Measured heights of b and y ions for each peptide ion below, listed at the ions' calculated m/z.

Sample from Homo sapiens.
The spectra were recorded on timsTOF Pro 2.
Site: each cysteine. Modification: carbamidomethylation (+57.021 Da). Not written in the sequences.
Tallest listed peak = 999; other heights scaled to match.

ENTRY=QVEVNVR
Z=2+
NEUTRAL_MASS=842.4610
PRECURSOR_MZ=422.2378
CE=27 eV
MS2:
* 274.187|116 y2
* 388.230|403 y3
* 487.299|505 y4
* 616.341|999 y5
* 669.357|67 b6
* 715.410|143 y6